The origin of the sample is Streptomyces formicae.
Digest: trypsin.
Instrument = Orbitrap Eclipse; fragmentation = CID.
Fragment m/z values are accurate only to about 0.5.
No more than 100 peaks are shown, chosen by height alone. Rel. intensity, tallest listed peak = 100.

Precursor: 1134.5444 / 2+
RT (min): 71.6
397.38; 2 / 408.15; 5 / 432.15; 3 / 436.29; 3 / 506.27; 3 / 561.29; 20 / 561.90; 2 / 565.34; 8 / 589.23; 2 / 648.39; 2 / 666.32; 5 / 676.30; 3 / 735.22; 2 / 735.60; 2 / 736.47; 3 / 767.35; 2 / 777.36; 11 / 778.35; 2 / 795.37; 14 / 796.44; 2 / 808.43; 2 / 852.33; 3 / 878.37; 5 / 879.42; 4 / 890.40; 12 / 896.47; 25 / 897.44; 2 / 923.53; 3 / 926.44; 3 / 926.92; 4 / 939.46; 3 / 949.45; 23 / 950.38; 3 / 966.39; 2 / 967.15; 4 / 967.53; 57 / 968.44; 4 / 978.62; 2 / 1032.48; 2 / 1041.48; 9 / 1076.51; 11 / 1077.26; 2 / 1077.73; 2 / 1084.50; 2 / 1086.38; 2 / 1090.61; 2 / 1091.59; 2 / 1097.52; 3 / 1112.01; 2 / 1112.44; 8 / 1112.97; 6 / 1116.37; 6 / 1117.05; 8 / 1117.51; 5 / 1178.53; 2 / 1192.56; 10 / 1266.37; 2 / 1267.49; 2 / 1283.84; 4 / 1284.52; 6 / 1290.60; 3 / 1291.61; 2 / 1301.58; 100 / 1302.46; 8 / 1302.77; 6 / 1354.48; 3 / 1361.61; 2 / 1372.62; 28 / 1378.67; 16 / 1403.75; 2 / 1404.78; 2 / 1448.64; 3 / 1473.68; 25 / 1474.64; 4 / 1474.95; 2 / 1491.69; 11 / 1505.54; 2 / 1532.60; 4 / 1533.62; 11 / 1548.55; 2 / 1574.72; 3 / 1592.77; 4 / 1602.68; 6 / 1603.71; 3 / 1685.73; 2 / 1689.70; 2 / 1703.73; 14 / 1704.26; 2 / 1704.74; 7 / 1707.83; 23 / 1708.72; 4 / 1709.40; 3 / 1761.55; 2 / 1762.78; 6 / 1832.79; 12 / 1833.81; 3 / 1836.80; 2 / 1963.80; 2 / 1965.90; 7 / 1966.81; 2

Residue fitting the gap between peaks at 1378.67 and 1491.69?
A difference of 113.02 is observed; it matches leucine or isoleucine (L/I), residue mass 113.08.

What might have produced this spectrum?
#1 [TMTpro]-METETAPQWLTDEEQR (near certain)

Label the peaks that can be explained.
y(3)+ (432.15), b(1)+ (436.29), y(4)+ (561.29), b(2)+ (565.34), b(3)+ (666.32), y(5)+ (676.30), a(4)+ (767.35), y(6)+ or b(4)-H2O+ (777.36), b(4)+ (795.37), b(4)+ isotope (796.44), b(5)-H2O+ (878.37), y(7)+ (890.40), b(5)+ (896.47), b(5)+ isotope (897.44), a(6)+ (939.46), b(6)-H2O+ (949.45), b(6)-H2O+ isotope (950.38), b(6)+ (967.53), b(6)+ isotope (968.44), y(8)+ (1076.51), b(8)+ (1192.56), y(10)-NH3+ (1284.52), y(10)+ (1301.58), y(10)+ isotope (1302.46), b(9)-NH3+ (1361.61), y(11)+ (1372.62), b(9)+ (1378.67), y(12)+ (1473.68), b(10)+ (1491.69), b(11)-H2O+ (1574.72), b(11)+ (1592.77), y(13)+ (1602.68), y(13)+ isotope (1603.71), y(14)-H2O+ (1685.73), b(12)-H2O+ (1689.70), y(14)+ (1703.73), b(12)+ (1707.83), b(12)+ isotope (1708.72), y(15)+ (1832.79), y(15)+ isotope (1833.81), b(13)+ (1836.80), b(14)+ (1965.90), b(14)+ isotope (1966.81)

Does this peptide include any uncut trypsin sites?
No.

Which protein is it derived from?
Transcriptional regulator, MarR family (KY5_5522c, A0A291QFG2), residues 1 to 16.

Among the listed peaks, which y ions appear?
y3, y4, y5, y7, y8, y10, y11, y12, y13, y14 and y15.